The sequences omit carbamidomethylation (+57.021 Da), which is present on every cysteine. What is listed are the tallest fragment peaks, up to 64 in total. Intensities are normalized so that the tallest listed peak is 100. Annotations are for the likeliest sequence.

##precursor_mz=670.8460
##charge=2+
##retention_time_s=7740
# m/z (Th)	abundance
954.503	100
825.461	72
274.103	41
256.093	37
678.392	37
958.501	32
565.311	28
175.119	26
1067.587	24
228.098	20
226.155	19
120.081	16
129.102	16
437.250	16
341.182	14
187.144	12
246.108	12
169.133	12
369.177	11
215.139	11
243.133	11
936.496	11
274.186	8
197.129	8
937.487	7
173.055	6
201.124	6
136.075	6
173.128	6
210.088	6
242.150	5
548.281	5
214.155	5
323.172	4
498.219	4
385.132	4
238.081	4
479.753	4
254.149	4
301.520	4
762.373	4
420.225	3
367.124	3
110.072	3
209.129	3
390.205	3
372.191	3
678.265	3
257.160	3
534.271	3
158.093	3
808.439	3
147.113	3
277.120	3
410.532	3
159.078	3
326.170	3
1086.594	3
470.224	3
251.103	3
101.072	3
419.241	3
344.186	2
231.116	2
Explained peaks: 175.119 is y1, 274.186 is y2, 437.250 is y3, 565.311 is y4, 678.392 is y5, 825.461 is y6, 954.503 is y7, 1067.587 is y8, 173.055 is b2, 274.103 is b3, 158.093 is y1-NH3, 257.160 is y2-NH3, 419.241 is y3-H2O, 420.225 is y3-NH3, 548.281 is y4-NH3, 808.439 is y6-NH3, 936.496 is y7-H2O, 256.093 is b3-H2O, 369.177 is b4-H2O, 498.219 is b5-H2O, 246.108 is a3, 159.078 is int(GT), 187.144 is int(TI-CO), 197.129 is int(TI-H2O), 214.155 is int(LQ-CO), 215.139 is int(TI), 242.150 is int(LQ), 243.133 is int(IE), 277.120 is int(EF), 372.191 is int(IEF-H2O), 390.205 is int(IEF), 101.072 is imm. Q, 120.081 is imm. F, 136.075 is imm. Y
Putative IDs:
  DGTIEFLQYVR - secure, 99%
Modifications: none; Elemental formula: C61H93N15O19; Error: +0.2 ppm; Matched intensity: 73%; Bond coverage: 9 of 10; Measured neutral mass: 1339.677 Da; Residues the ladder does not order: D1-G2

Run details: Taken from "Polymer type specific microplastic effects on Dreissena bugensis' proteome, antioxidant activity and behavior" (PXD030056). The sample comes from Dreissena rostriformis bugensis. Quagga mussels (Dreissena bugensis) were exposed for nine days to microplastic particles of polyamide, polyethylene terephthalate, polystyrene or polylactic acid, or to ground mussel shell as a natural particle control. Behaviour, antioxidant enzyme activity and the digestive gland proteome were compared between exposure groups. Conditions of this sample: material: digestive gland. For digestion, trypsin was used. These spectra were measured on Q Exactive HF-X.